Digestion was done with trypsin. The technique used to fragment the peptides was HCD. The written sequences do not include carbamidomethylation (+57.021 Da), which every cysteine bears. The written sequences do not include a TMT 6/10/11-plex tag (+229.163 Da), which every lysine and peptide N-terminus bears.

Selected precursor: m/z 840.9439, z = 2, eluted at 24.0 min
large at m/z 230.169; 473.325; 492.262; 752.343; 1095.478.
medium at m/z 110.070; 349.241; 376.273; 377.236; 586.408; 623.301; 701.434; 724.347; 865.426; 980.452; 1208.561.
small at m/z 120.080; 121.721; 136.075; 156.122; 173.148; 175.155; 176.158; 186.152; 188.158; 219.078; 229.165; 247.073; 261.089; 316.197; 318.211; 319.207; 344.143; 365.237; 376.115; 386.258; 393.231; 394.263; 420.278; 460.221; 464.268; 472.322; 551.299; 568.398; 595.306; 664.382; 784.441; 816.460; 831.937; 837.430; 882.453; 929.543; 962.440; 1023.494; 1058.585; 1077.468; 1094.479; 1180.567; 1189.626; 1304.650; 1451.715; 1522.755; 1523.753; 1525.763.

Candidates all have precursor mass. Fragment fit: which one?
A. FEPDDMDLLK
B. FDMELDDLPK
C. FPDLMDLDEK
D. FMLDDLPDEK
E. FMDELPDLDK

B.

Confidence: 99%
Peak annotations: y1 376.273, y2 473.325, y3 586.408, y4 701.434, y5 816.460, y6 929.543, y7 1058.585, y8 1189.626, y9 1304.650, b1 377.236, b2 492.262, b3 623.301, b4 752.343, b5 865.426, b6 980.452, b7 1095.478, b8 1208.561, y3-H2O 568.398, b6-H2O 962.440, b7-H2O 1077.468, a1 349.241, a2 464.268, a3 595.306, a4 724.347, a5 837.430, a8 1180.567, precursor-H2O^2 831.937, DM-CO internal 219.078, DM internal 247.073, ME internal 261.089, LDD internal 344.143, DME internal 376.115, immonium F 120.080, cleaved tag 230.169